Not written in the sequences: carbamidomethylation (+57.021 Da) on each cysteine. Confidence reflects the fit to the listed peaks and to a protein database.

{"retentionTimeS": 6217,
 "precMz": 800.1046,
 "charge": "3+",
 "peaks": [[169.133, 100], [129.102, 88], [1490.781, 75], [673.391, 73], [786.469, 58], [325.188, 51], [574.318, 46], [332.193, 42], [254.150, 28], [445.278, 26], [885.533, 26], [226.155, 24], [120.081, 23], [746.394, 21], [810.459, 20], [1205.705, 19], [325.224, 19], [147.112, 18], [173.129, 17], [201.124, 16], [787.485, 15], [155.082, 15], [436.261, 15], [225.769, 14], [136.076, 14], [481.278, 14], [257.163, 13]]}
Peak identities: 129.102 a2; 136.076 immonium Y; 147.112 y1; 155.082 int(GP); 226.155 a3; 254.150 b3; 257.163 y2-H2O; 325.188 int(PVQ); 332.193 y3; 445.278 y4; 481.278 b5; 574.318 y5; 673.391 y6; 786.469 y7; 885.533 y8; 1490.781 y13
Best candidate: VGPVQWLKPYTDEVLVELGQK 99%
Formula: C112H176N26O32 | Calculated monoisotopic mass: 2397.2944 Da | Error: -1.0 ppm | Backbone bonds with an ion: 10 of 20 | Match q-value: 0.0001

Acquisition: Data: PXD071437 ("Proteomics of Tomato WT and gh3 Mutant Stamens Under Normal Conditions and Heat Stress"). The sample was obtained from Solanum lycopersicum. Proteomes of tomato Micro-Tom wild type and gh3 mutant stamens are compared. Stamens from 10 mm buds were sampled under normal conditions and after 5 days of heat stress. The design tests genotype and heat effects. Recorded for this sample: strain: Micro-Tom; material: stamens from 10 mm floral buds. The proteins had been digested by trypsin. Data were collected on Q Exactive.